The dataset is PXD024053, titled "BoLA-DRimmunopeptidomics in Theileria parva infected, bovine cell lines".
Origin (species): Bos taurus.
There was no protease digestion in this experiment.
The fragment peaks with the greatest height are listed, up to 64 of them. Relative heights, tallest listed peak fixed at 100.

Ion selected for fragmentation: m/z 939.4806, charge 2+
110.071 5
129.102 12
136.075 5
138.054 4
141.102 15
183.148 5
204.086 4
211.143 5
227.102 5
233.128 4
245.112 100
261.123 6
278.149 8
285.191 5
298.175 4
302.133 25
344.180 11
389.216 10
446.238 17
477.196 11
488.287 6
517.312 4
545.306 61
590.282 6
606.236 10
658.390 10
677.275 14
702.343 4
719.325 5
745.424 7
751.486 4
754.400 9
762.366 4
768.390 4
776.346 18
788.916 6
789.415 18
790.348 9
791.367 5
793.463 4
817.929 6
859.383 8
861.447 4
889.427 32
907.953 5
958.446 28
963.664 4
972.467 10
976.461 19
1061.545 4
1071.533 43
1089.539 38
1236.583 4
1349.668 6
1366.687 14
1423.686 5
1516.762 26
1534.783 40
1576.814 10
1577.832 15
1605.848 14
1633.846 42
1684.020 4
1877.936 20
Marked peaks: 136.075 Imm-Y | 183.148 a2 | 211.143 b2 | 298.175 b3 | 302.133 y3 | 389.216 int PYK | 477.196 int PSYE | 488.287 int PYKV | 590.282 b5 | 606.236 int PSYEE | 677.275 int PSYEEA | 719.325 b6 | 762.366 a7 | 788.916 b14 2+ | 789.415 y7 | 790.348 b7 | 889.427 b8 | 958.446 b9-H2O | 976.461 b9 | 1061.545 a10 | 1071.533 b10-H2O | 1089.539 b10 | 1349.668 b12 | 1576.814 b14 | 1877.936 p
Best hit: LPSYEEAVSLPYKVPEG
Assignment confidence: 0.95
Monoisotopic mass: 1876.9458 Da
Intensity explained: 39%
Protein: Lysosomal-associated transmembrane protein 5 (LAPTM5, Q2KJA5)
Residues whose order the peaks leave open: L1-P2, Y4-E5, P11-Y12, K13-V14, P15-G17